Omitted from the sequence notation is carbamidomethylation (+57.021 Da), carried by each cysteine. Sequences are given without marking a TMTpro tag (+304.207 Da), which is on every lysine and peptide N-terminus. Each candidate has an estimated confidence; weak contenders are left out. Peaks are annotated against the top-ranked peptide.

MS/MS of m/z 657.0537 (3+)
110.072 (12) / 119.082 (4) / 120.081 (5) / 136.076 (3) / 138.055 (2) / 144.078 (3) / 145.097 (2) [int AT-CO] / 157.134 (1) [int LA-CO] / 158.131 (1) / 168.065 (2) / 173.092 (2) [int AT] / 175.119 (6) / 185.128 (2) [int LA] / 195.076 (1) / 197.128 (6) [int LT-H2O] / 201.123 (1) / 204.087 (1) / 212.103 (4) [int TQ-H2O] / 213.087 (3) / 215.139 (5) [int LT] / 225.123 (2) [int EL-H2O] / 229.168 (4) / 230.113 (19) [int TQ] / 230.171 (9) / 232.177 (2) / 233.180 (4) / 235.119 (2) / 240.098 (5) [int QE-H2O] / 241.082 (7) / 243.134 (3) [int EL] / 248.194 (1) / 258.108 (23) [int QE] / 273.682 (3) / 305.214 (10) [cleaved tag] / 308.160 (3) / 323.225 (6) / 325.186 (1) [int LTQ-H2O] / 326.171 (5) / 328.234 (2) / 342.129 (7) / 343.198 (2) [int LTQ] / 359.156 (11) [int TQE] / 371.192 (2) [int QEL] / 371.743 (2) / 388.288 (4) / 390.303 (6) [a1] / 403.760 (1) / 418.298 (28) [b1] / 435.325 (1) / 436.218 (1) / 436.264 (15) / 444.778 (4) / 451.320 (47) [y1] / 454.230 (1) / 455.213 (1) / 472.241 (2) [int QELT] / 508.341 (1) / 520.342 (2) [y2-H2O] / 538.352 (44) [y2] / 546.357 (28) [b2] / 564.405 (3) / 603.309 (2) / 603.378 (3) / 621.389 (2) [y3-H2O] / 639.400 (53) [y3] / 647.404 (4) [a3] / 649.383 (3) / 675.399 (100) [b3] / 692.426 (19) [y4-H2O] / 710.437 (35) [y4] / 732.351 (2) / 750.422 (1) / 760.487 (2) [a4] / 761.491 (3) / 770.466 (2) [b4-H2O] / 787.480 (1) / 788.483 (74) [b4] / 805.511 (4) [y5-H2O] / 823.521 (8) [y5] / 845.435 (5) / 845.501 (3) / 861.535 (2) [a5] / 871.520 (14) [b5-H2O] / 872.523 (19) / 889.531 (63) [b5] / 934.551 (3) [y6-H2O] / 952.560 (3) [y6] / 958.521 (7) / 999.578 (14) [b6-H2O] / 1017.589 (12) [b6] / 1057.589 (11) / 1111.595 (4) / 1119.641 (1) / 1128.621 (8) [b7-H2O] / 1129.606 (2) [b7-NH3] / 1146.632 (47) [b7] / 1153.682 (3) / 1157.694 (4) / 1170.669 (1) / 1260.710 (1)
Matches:
1. IQELTQELATSK 0.99
Modifications: only the fixed ones | Elemental formula: C74[13C]14H151N17[15N]4O28 | Precursor mass error: +0.2 ppm | Bonds covered: 11 of 11 | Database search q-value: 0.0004 | Source protein: Peroxisomal membrane protein PEX14 (PEX14, A0A9F2N152) | Residues: 181-192 | Species: Python bivittatus | Residues whose order the peaks leave open: none

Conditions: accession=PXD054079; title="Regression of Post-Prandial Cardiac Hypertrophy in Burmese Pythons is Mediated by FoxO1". The sample was obtained from Python bivittatus. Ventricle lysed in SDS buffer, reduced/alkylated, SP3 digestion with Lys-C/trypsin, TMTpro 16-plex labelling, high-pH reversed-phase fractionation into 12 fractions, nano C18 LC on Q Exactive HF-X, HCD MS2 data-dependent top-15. Sample details: material: heart ventricle tissue; mixed: pooled feeding timepoints (TMT multiplex). The peptides result from digestion with trypsin. The experiment used Q Exactive HF-X as its mass spectrometer. The peak lists were processed by MaxQuant, which moves fragments of known charge to their 1+ m/z.